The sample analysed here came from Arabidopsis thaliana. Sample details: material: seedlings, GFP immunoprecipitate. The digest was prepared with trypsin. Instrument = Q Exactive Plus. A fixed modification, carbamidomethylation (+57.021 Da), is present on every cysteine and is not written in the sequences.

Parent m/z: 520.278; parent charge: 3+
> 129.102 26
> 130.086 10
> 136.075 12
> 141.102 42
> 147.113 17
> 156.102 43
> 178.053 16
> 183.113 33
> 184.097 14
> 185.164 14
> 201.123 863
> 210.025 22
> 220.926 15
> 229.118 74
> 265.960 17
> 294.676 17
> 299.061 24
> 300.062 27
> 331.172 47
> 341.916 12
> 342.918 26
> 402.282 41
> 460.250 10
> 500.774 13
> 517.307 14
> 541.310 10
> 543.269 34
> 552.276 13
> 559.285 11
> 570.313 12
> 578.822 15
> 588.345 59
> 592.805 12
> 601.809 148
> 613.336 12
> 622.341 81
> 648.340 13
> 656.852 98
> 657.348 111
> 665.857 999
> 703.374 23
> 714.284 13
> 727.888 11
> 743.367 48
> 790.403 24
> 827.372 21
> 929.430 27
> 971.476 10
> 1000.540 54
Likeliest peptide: DISSRPLSDADRVK - 0.99
PTMs: none | Chemical formula: C64H111N21O24 | Monoisotopic mass: 1557.8111 Da | Matched intensity: 79% | Bonds covered: 10 of 13 | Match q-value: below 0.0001 | Neutral mass: 1557.812 Da | Order not shown by the fragments: D1-I2, P6-L7, R12-V13
Annotated peaks:
> 129.102 26 = y1-18
> 130.086 10 = y1-17
> 136.075 12 = ?
> 141.102 42 = ?
> 147.113 17 = y1
> 156.102 43 = ?
> 178.053 16 = ?
> 183.113 33 = ?
> 184.097 14 = ?
> 185.164 14 = ?
> 201.123 863 = a2
> 210.025 22 = ?
> 220.926 15 = ?
> 229.118 74 = b2
> 265.960 17 = ?
> 294.676 17 = y5(2+)
> 299.061 24 = ?
> 300.062 27 = ?
> 331.172 47 = internal SSR
> 341.916 12 = ?
> 342.918 26 = ?
> 402.282 41 = y3
> 460.250 10 = ?
> 500.774 13 = y9(2+)
> 517.307 14 = y4
> 541.310 10 = ?
> 543.269 34 = ?
> 552.276 13 = ?
> 559.285 11 = b5
> 570.313 12 = y10-17(2+)
> 578.822 15 = y10(2+)
> 588.345 59 = y5
> 592.805 12 = ?
> 601.809 148 = ?
> 613.336 12 = y11-18(2+)
> 622.341 81 = y11(2+)
> 648.340 13 = ?
> 656.852 98 = y12-18(2+)
> 657.348 111 = y12-17(2+)
> 665.857 999 = y12(2+)
> 703.374 23 = y6
> 714.284 13 = ?
> 727.888 11 = ?
> 743.367 48 = ?
> 790.403 24 = y7
> 827.372 21 = ?
> 929.430 27 = ?
> 971.476 10 = b9
> 1000.540 54 = y9